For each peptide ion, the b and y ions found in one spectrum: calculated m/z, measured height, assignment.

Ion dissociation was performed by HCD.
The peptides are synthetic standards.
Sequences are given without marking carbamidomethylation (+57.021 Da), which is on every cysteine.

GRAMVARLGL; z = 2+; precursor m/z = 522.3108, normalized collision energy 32
132.102(314) <y1>
189.123(314) <y2>
214.130(228) <b2>
302.207(57) <y3>
371.711(400) <b7 2+>
380.231(57) <y7 2+>
416.207(57) <b4>
456.763(114) <b9 2+>
515.276(228) <b5>
529.346(285) <y5>
586.313(143) <b6>
628.414(400) <y6>
759.455(400) <y7>
830.492(999) <y8>

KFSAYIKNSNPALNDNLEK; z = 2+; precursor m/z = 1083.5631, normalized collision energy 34
147.113(125) <y1>
276.155(175) <y2>
363.203(112) <b3>
389.239(212) <y3>
434.240(150) <b4>
503.282(425) <y4>
597.303(475) <b5>
618.309(237) <y5>
661.349(62) <b12 2+>
710.387(649) <b6>
717.891(87) <b13 2+>
732.352(500) <y6>
832.426(137) <b15 2+>
838.482(237) <b7>
845.436(237) <y7>
889.447(87) <b16 2+>
916.473(87) <y8>
945.981(187) <y17 2+>
952.525(100) <b8>
1013.526(999) <y9>
1019.516(137) <y18 2+>
1039.557(100) <b9>
1127.569(162) <y10>
1153.600(425) <b10>
1214.601(237) <y11>
1250.653(62) <b11>
1321.690(125) <b12>
1328.644(475) <y12>
1434.774(150) <b13>
1456.739(375) <y13>
1569.823(175) <y14>
1732.886(62) <y15>

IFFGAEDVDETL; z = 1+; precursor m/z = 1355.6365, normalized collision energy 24
261.160(40) <b2>
408.228(30) <b3>
465.250(30) <b4>
477.219(20) <y4>
536.287(130) <b5>
576.288(40) <y5>
665.329(330) <b6>
691.314(50) <y6>
780.356(609) <b7>
820.357(140) <y7>
879.425(999) <b8>
891.394(60) <y8>
948.416(180) <y9>
994.452(579) <b9>
1095.484(460) <y10>
1123.494(719) <b10>
1224.542(579) <b11>
1242.552(50) <y11>

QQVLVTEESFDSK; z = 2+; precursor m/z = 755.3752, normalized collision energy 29
147.113(100) <y1>
234.145(240) <y2>
257.124(270) <b2>
349.172(120) <y3>
356.193(140) <b3>
469.277(50) <b4>
496.240(120) <y4>
583.272(170) <y5>
712.315(140) <y6>
841.357(220) <y7>
942.405(999) <y8>
1041.474(629) <y9>
1154.558(460) <y10>
1253.626(370) <y11>

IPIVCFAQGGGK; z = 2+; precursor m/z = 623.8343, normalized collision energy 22
204.134(10) <y2>
211.144(160) <b2>
318.177(40) <y4>
324.228(100) <b3>
423.297(80) <b4>
446.236(20) <y5>
462.224(10) <y9 2+>
517.273(40) <y6>
518.766(40) <y10 2+>
567.292(999) <y11 2+>
583.327(30) <b5>
664.341(70) <y7>
730.396(10) <b6>
801.433(10) <b7>
824.372(200) <y8>
923.440(200) <y9>
929.491(10) <b8>
1036.524(120) <y10>
1133.577(50) <y11>

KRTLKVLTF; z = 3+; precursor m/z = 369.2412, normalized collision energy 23
166.086(999) <y1>
267.134(184) <y2>
314.219(53) <b5 2+>
363.753(39) <b6 2+>
420.295(250) <b7 2+>
470.819(907) <b8 2+>
489.311(39) <y8 2+>
499.335(26) <b4>
607.381(26) <y5>
627.430(26) <b5>
726.498(26) <b6>

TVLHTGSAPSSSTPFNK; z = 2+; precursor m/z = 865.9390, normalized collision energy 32
147.113(110) <y1>
201.123(270) <b2>
261.156(400) <y2>
314.207(50) <b3>
408.224(100) <y3>
451.266(280) <b4>
476.248(20) <b10 2+>
505.277(999) <y4>
552.314(210) <b5>
606.325(120) <y5>
609.336(60) <b6>
693.357(50) <y6>
696.367(120) <b7>
709.339(380) <y14 2+>
765.881(100) <y15 2+>
767.405(230) <b8>
780.389(70) <y7>
867.421(40) <y8>
951.489(30) <b10>
964.473(509) <y9>
1035.510(120) <y10>
1038.521(20) <b11>
1122.543(70) <y11>
1125.553(50) <b12>
1179.564(340) <y12>
1226.601(90) <b13>
1280.612(420) <y13>
1417.671(120) <y14>
1470.722(20) <b15>
1530.755(30) <y15>
1584.765(20) <b16>